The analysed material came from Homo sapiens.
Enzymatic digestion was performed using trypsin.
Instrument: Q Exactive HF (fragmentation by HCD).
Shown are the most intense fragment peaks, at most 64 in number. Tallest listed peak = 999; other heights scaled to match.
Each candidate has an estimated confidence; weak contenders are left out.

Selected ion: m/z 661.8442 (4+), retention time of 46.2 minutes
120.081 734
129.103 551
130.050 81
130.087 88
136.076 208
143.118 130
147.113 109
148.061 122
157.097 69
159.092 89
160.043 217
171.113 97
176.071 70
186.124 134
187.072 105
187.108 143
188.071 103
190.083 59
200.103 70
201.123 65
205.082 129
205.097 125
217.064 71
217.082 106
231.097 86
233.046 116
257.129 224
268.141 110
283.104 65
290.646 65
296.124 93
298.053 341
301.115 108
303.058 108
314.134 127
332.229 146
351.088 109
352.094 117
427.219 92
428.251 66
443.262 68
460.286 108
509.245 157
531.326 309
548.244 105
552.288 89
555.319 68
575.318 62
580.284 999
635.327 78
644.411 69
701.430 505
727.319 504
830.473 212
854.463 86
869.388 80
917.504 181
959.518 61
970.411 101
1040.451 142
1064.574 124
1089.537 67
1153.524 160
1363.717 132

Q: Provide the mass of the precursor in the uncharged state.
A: 2643.348 Da, calculated as (m/z − 1.00728) × 4.

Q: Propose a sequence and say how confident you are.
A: [-17.0265]-QRPSGAM[+15.9949]PSEIKGLEFSEGLAQGKK
Match probability: 0.99

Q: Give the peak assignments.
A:
| m/z | ion |
|---|---|
| 120.081 | imm(F) |
| 129.103 | y1-H2O |
| 130.087 | y1-NH3 |
| 143.118 | int(GL-CO) |
| 147.113 | y1 |
| 171.113 | int(GL) |
| 186.124 | int(KG) |
| 187.072 | int(EG) |
| 200.103 | int(AQ) |
| 217.082 | int(SE) |
| 268.141 | b2 |
| 290.646 | b6^2+ |
| 296.124 | int(PSE-H2O) |
| 314.134 | int(PSE) |
| 332.229 | y3 |
| 427.219 | int(PSEI) |
| 428.251 | int(EIKG) |
| 443.262 | y4-NH3 |
| 460.286 | y4 |
| 509.245 | b5 |
| 531.326 | y5 |
| 552.288 | a6 |
| 580.284 | b6 |
| 644.411 | y6 |
| 701.430 | y7 |
| 727.319 | b7 |
| 830.473 | y8 |
| 917.504 | y9 |
| 959.518 | y18^2+ |
| 1040.451 | b10 |
| 1064.574 | y10 |
| 1089.537 | b11-CH4SO |
| 1153.524 | b11 |
| 1363.717 | y13 |

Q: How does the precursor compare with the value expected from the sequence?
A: Calculation gives m/z 661.8404, hence an error of +5.7 ppm.

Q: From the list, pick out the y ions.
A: y1, y3, y4, y5, y6, y7, y8, y9, y10, y13 and y18.

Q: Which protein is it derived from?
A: Noggin (NOG, Q13253), residues 110 to 134.

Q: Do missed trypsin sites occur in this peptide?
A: 2, C-terminal to K12 and K24.